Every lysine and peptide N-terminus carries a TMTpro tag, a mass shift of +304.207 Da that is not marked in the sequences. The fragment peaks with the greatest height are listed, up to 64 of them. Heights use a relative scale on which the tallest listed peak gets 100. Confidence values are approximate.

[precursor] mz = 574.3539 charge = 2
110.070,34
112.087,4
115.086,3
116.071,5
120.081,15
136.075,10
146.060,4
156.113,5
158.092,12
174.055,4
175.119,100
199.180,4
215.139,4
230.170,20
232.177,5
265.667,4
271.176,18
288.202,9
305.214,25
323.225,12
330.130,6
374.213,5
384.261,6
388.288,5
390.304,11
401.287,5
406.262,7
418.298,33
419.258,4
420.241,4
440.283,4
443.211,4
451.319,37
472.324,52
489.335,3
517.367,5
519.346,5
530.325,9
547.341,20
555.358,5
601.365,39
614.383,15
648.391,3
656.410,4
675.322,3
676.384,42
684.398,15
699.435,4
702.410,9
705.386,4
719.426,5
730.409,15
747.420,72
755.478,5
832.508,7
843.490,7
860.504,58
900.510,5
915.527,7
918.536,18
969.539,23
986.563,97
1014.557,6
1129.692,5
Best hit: LEEALLR
Conf.: 0.90
Other contenders: IEEAIIR [0.10]
Leucine and isoleucine cannot be told apart here.
Modified residues: only the fixed ones
Formula: C45[13C]7H91N11[15N]2O15
Calculated mass: 1146.6933 Da
Intensity explained: 55%
Bonds covered: 6 of 6
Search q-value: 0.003
Annotated peaks (first sequence): 175.119 -> y1, 747.420 -> b4, 860.504 -> b5, 472.324 -> y4, 676.384 -> b3, 601.365 -> y5, 418.298 -> b1, 305.214 -> whole tag, 547.341 -> b2, 271.176 -> y2-NH3, 730.409 -> y6, 158.092 -> y1-NH3, 390.304 -> a1, 288.202 -> y2, 832.508 -> a5, 384.261 -> y3-NH3, 330.130 -> internal EEA, 519.346 -> a2, 719.426 -> a4, 401.287 -> y3, 112.087 -> imm R-NH3, 443.211 -> internal EEAL, 648.391 -> a3

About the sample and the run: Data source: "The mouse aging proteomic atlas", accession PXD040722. The sample under study is from Mus musculus. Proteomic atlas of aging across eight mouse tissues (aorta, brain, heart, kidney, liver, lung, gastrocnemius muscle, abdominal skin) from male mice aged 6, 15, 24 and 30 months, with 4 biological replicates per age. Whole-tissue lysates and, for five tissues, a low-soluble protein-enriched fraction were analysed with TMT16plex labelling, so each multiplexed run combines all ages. Sample details: strain: C57BL/6J; genotype: wild type; mixed in run: ages 6, 15, 24 and 30 months. Peptides were produced with trypsin as the protease. Acquisition instrument: Orbitrap Fusion Lumos.